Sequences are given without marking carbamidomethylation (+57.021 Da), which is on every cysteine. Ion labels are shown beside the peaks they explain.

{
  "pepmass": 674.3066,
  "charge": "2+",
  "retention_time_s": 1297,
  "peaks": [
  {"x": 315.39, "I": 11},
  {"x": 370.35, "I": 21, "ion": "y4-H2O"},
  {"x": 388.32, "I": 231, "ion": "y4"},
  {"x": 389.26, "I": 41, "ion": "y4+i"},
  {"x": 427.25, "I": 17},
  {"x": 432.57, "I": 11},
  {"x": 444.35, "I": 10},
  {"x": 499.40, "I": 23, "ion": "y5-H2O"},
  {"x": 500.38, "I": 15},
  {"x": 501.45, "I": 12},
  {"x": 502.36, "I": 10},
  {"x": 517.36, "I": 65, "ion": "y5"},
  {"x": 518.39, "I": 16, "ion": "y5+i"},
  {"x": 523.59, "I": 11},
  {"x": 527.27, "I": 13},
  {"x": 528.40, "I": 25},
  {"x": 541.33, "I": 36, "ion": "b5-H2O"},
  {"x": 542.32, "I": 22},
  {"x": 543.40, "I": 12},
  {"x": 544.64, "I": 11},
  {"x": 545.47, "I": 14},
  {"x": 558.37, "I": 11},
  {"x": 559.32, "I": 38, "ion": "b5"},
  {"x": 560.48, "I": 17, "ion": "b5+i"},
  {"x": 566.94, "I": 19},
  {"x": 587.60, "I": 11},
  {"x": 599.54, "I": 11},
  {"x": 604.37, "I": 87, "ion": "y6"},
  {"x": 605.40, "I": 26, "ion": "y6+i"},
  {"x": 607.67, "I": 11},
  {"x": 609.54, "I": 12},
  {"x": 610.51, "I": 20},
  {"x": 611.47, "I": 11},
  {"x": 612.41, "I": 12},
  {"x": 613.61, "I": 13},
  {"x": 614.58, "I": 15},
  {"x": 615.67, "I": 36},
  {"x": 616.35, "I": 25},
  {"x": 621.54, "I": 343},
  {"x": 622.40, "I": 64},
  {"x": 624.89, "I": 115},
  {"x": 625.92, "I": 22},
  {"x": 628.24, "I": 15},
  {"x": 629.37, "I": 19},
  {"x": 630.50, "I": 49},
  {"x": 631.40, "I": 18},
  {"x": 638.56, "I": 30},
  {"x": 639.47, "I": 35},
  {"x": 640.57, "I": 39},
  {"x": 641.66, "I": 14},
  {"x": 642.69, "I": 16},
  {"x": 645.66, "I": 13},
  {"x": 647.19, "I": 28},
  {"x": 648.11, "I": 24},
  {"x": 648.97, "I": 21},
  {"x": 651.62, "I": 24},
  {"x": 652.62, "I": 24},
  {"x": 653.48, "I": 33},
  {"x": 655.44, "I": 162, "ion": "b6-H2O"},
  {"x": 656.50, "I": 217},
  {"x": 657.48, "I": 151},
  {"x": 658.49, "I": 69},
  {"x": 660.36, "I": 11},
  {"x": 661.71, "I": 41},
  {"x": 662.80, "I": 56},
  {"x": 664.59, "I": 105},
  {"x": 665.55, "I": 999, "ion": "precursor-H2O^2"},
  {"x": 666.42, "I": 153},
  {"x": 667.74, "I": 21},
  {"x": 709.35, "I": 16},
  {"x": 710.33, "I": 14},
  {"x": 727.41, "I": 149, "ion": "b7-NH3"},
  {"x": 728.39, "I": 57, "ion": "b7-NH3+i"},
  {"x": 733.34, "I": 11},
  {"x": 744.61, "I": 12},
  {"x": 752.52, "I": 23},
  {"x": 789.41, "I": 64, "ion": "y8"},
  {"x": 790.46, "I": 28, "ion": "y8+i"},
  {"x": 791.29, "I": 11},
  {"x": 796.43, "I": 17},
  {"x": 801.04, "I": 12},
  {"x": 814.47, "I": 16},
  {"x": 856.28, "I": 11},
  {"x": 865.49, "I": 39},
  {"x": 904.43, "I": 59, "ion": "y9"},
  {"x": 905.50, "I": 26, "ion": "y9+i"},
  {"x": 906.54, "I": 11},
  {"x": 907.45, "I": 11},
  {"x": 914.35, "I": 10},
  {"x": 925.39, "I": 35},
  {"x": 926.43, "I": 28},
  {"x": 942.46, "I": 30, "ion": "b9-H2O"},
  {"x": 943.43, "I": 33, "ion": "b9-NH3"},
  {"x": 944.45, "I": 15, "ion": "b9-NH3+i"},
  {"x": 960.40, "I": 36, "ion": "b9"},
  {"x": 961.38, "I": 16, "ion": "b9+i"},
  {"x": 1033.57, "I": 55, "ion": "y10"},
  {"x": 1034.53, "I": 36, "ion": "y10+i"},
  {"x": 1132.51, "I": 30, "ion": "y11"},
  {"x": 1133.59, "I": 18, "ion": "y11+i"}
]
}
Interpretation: QSVEDNASEPSGK (prob. 0.99)
Theoretical neutral mass: 1346.5950 Da; Backbone bonds with an ion: 7 of 12; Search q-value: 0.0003; Protein: Molybdopterin synthase catalytic subunit (Mocs2, Q9Z223); Location: 22-34; Order taken from the database: Q1-S2, N6-A7, P10-K13

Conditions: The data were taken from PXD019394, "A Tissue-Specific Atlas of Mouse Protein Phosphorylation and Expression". Sample from Mus musculus. Sample details: run type: fraction series; material: brain; extract: whole proteome, in-gel tryptic digest; fraction: 11. Protein cleavage by trypsin. These are CID spectra acquired on LTQ Orbitrap. Fragment m/z values are accurate only to about 0.5.